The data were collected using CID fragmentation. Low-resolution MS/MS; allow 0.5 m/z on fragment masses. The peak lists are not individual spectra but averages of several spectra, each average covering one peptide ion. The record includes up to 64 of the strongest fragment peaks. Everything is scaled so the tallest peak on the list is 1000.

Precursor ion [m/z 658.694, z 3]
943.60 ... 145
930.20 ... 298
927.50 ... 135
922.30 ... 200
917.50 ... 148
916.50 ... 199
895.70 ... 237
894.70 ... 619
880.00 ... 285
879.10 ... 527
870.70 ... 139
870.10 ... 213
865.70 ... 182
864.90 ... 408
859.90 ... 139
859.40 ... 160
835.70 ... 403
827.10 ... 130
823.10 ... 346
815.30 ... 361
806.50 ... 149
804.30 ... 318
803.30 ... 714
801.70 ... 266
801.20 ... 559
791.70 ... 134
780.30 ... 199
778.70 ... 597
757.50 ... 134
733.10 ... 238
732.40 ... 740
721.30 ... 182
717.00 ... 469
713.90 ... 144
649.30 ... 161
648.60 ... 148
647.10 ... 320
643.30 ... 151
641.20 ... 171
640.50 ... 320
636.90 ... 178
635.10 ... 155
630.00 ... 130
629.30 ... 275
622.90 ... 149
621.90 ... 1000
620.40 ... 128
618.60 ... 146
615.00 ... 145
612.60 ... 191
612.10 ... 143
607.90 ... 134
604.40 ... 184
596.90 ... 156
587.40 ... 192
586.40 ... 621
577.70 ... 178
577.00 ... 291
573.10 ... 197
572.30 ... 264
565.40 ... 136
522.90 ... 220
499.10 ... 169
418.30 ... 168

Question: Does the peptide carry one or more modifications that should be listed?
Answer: The answer is no.

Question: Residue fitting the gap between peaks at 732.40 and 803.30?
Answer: The interval measures 70.90 and matches alanine (A), residue mass 71.04.

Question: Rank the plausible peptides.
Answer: MNKSQLIDKIAAGADISKA
ID confidence: 0.99
Runners-up: none close

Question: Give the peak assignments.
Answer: y4 (418.30); y11^2 (522.90); b10^2 or b17^3 (586.40); y6 (604.40); b11^2 (621.90); y13^2 (636.90); b14^2 (721.30); y8 (732.40); y15^2 (757.50); b15^2 (778.70); y16^2 (801.20); y9 (803.30); y9 M+1 (804.30); b7 (815.30); b16^2 (835.70); y17^2 (864.90); b17^2 (879.10); y10 (916.50); y10 M+1 (917.50)

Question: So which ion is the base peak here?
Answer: m/z 621.90 is labelled b11^2, which refers to the first 11 residues (MNKSQLIDKIA), charge 2+.

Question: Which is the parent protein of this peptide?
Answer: DNA-binding protein HU-beta (hupB, P0ACF4), residues 1 to 19.